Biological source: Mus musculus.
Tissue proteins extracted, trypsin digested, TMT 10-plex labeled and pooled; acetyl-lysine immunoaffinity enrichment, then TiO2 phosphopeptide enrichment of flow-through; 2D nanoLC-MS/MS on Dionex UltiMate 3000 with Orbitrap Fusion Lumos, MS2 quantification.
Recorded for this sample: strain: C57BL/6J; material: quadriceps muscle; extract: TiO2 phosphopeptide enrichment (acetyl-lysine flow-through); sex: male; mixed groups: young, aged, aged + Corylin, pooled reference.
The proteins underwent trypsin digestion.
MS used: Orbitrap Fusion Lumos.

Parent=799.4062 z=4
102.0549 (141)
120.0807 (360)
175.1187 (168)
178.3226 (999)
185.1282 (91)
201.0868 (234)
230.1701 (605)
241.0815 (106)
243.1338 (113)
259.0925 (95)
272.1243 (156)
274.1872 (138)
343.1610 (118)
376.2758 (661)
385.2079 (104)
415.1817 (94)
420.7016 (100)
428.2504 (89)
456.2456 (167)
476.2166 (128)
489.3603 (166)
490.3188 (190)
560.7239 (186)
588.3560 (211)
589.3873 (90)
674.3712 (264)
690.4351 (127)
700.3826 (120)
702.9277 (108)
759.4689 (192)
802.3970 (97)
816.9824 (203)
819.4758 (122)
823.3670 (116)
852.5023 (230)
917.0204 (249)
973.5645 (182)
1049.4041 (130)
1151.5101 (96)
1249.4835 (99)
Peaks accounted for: 376.2758 y1; 230.1701 intact tag; 120.0807 immonium F; 674.3712 b4-H3PO4; 917.0204 y12(2+); 201.0868 AE internal; 852.5023 y11(2+); 816.9824 y10(2+); 759.4689 y9(2+); 490.3188 y2; 973.5645 y13(2+); 102.0549 immonium E; 1049.4041 b6; 690.4351 y4; 819.4758 y5; 823.3670 b5-H3PO4; 243.1338 EL internal; 702.9277 y8(2+); 1249.4835 b8; 1151.5101 b8-H3PO4; 589.3873 y3
Candidate: [+229.1629]-DLS[+79.9663]FC[+45.9877]QAELEADLEK[+229.1629]VETVNK[+229.1629] - confident
Mods: a TMT 6/10/11-plex tag on the N-terminus, phosphorylation on S3, methylthio (MMTS) blocking on C5, a TMT 6/10/11-plex tag on K15 and a TMT 6/10/11-plex tag on K21
Calculated mass: 3193.5897 Da
Intensity explained: 58%
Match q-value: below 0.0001
Protein's organism: Mus musculus